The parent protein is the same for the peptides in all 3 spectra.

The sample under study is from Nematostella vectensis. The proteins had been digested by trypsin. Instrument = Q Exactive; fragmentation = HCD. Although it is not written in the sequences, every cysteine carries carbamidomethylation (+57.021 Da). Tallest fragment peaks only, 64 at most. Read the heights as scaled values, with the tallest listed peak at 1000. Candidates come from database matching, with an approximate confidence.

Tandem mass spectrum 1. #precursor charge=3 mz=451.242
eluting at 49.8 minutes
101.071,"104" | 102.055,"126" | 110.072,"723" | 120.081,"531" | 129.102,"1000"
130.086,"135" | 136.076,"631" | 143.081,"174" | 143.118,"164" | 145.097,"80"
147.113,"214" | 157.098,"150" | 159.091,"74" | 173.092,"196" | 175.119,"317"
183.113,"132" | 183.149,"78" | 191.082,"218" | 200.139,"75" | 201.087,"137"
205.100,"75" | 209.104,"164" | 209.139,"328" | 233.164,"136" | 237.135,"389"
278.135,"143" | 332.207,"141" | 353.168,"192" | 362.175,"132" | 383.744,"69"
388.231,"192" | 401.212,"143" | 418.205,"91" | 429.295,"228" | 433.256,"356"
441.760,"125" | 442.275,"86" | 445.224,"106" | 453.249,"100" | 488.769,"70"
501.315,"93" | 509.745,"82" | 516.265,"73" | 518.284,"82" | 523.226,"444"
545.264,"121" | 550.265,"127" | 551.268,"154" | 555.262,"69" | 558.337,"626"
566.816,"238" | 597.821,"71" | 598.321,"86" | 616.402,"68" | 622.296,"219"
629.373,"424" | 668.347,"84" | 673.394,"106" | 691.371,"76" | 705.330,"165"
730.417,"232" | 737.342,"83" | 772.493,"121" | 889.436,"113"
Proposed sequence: HAQGEVTAGINVR, secure
What each peak is:
101.071,"104" [Imm-Q] | 102.055,"126" [Imm-E] | 110.072,"723" [Imm-H] | 120.081,"531" [unassigned] | 129.102,"1000" [unassigned]
130.086,"135" [unassigned] | 136.076,"631" [unassigned] | 143.081,"174" [unassigned] | 143.118,"164" [unassigned] | 145.097,"80" [unassigned]
147.113,"214" [unassigned] | 157.098,"150" [unassigned] | 159.091,"74" [unassigned] | 173.092,"196" [unassigned] | 175.119,"317" [y1]
183.113,"132" [unassigned] | 183.149,"78" [unassigned] | 191.082,"218" [unassigned] | 200.139,"75" [unassigned] | 201.087,"137" [unassigned]
205.100,"75" [unassigned] | 209.104,"164" [b2] | 209.139,"328" [unassigned] | 233.164,"136" [unassigned] | 237.135,"389" [unassigned]
278.135,"143" [unassigned] | 332.207,"141" [unassigned] | 353.168,"192" [b7-H2O^2] | 362.175,"132" [b7^2] | 383.744,"69" [unassigned]
388.231,"192" [y3] | 401.212,"143" [unassigned] | 418.205,"91" [unassigned] | 429.295,"228" [unassigned] | 433.256,"356" [unassigned]
441.760,"125" [unassigned] | 442.275,"86" [unassigned] | 445.224,"106" [unassigned] | 453.249,"100" [unassigned] | 488.769,"70" [unassigned]
501.315,"93" [y4] | 509.745,"82" [unassigned] | 516.265,"73" [unassigned] | 518.284,"82" [unassigned] | 523.226,"444" [b5]
545.264,"121" [unassigned] | 550.265,"127" [unassigned] | 551.268,"154" [unassigned] | 555.262,"69" [unassigned] | 558.337,"626" [y5]
566.816,"238" [unassigned] | 597.821,"71" [unassigned] | 598.321,"86" [unassigned] | 616.402,"68" [unassigned] | 622.296,"219" [b6]
629.373,"424" [y6] | 668.347,"84" [unassigned] | 673.394,"106" [unassigned] | 691.371,"76" [unassigned] | 705.330,"165" [b7-H2O]
730.417,"232" [y7] | 737.342,"83" [unassigned] | 772.493,"121" [unassigned] | 889.436,"113" [unassigned]

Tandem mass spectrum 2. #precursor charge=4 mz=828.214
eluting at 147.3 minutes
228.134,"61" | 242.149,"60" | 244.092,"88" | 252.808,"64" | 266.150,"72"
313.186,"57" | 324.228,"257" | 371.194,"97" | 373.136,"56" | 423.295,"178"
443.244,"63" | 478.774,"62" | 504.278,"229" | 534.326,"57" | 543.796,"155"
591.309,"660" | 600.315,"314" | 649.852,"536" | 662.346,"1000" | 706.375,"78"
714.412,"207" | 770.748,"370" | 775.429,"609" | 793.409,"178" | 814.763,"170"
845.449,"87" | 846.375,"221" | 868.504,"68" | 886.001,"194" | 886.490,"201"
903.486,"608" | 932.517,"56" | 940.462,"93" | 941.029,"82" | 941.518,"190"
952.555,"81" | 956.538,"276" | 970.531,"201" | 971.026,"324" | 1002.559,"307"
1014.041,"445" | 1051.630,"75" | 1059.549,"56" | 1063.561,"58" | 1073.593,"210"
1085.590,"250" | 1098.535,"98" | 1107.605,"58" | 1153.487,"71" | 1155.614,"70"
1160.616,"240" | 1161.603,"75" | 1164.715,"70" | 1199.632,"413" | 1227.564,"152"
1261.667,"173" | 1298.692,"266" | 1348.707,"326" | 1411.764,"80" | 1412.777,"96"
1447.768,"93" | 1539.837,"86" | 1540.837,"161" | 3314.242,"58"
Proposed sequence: KGTVTNILEENVLQPLLVSTSAVQLASETVR, secure
What each peak is:
228.134,"61" [internal NI] | 242.149,"60" [internal LQ] | 244.092,"88" [internal EN] | 252.808,"64" [unassigned] | 266.150,"72" [unassigned]
313.186,"57" [internal QLA] | 324.228,"257" [internal PLL] | 371.194,"97" [unassigned] | 373.136,"56" [internal EEN] | 423.295,"178" [internal PLLV]
443.244,"63" [y8-H2O^2] | 478.774,"62" [b9^2] | 504.278,"229" [y4] | 534.326,"57" [unassigned] | 543.796,"155" [unassigned]
591.309,"660" [y5] | 600.315,"314" [b11^2] | 649.852,"536" [b12^2] | 662.346,"1000" [y6] | 706.375,"78" [unassigned]
714.412,"207" [b7] | 770.748,"370" [unassigned] | 775.429,"609" [y7] | 793.409,"178" [unassigned] | 814.763,"170" [unassigned]
845.449,"87" [unassigned] | 846.375,"221" [unassigned] | 868.504,"68" [unassigned] | 886.001,"194" [y17^2] | 886.490,"201" [unassigned]
903.486,"608" [y8] | 932.517,"56" [unassigned] | 940.462,"93" [unassigned] | 941.029,"82" [y18-H2O^2] | 941.518,"190" [y18-NH3^2]
952.555,"81" [unassigned] | 956.538,"276" [b9] | 970.531,"201" [unassigned] | 971.026,"324" [unassigned] | 1002.559,"307" [y9]
1014.041,"445" [unassigned] | 1051.630,"75" [unassigned] | 1059.549,"56" [unassigned] | 1063.561,"58" [unassigned] | 1073.593,"210" [y10]
1085.590,"250" [b10] | 1098.535,"98" [unassigned] | 1107.605,"58" [unassigned] | 1153.487,"71" [unassigned] | 1155.614,"70" [unassigned]
1160.616,"240" [y11] | 1161.603,"75" [unassigned] | 1164.715,"70" [unassigned] | 1199.632,"413" [b11] | 1227.564,"152" [unassigned]
1261.667,"173" [y12] | 1298.692,"266" [b12] | 1348.707,"326" [y13] | 1411.764,"80" [b13] | 1412.777,"96" [b13 isotope]
1447.768,"93" [y14] | 1539.837,"86" [b14] | 1540.837,"161" [unassigned] | 3314.242,"58" [unassigned]

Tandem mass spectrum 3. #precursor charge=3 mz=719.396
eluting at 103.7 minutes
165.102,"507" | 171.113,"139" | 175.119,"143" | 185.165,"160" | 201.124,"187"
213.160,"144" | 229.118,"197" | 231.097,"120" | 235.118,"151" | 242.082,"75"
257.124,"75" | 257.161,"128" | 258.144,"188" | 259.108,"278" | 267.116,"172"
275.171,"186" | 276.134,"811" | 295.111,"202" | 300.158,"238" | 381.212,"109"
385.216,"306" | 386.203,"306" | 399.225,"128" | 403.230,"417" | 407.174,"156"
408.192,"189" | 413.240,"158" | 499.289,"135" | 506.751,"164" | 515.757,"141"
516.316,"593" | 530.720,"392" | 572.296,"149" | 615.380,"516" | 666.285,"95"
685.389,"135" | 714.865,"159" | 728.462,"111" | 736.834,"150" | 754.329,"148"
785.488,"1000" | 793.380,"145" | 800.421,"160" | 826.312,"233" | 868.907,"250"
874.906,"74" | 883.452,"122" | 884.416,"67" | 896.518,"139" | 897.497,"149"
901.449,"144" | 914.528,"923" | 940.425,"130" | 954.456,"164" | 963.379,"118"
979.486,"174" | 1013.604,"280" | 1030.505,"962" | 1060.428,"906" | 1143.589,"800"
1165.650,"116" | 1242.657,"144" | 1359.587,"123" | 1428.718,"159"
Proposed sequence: KLGGTVEDTELVEGLVLQQK, secure
What each peak is:
165.102,"507" [unassigned] | 171.113,"139" [internal LG] | 175.119,"143" [unassigned] | 185.165,"160" [internal LV-CO] | 201.124,"187" [internal TV]
213.160,"144" [internal LV] | 229.118,"197" [internal VE] | 231.097,"120" [internal TE] | 235.118,"151" [unassigned] | 242.082,"75" [unassigned]
257.124,"75" [internal QQ] | 257.161,"128" [y2-H2O] | 258.144,"188" [y2-NH3] | 259.108,"278" [unassigned] | 267.116,"172" [unassigned]
275.171,"186" [y2] | 276.134,"811" [unassigned] | 295.111,"202" [unassigned] | 300.158,"238" [internal EGL] | 381.212,"109" [unassigned]
385.216,"306" [unassigned] | 386.203,"306" [y3-NH3] | 399.225,"128" [internal LVEG] | 403.230,"417" [y3] | 407.174,"156" [unassigned]
408.192,"189" [unassigned] | 413.240,"158" [unassigned] | 499.289,"135" [y4-NH3] | 506.751,"164" [b10-H2O^2] | 515.757,"141" [b10^2]
516.316,"593" [y4] | 530.720,"392" [unassigned] | 572.296,"149" [b11^2] | 615.380,"516" [y5] | 666.285,"95" [unassigned]
685.389,"135" [b7] | 714.865,"159" [b14^2] | 728.462,"111" [y6] | 736.834,"150" [unassigned] | 754.329,"148" [unassigned]
785.488,"1000" [y7] | 793.380,"145" [unassigned] | 800.421,"160" [b8] | 826.312,"233" [unassigned] | 868.907,"250" [unassigned]
874.906,"74" [unassigned] | 883.452,"122" [b9-H2O] | 884.416,"67" [unassigned] | 896.518,"139" [y8-H2O] | 897.497,"149" [y8-NH3]
901.449,"144" [b9] | 914.528,"923" [y8] | 940.425,"130" [unassigned] | 954.456,"164" [unassigned] | 963.379,"118" [unassigned]
979.486,"174" [unassigned] | 1013.604,"280" [y9] | 1030.505,"962" [b10] | 1060.428,"906" [unassigned] | 1143.589,"800" [b11]
1165.650,"116" [unassigned] | 1242.657,"144" [b12] | 1359.587,"123" [unassigned] | 1428.718,"159" [b14]

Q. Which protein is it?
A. T-complex protein 1 subunit delta (NEMVEDRAFT_v1g176357, A7T288).

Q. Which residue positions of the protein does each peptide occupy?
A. KLGGTVEDTELVEGLVLQQK (159-178), HAQGEVTAGINVR (431-443), KGTVTNILEENVLQPLLVSTSAVQLASETVR (444-474).

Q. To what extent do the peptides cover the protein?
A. The coverage comes to 64 of 486 residues, or 13%.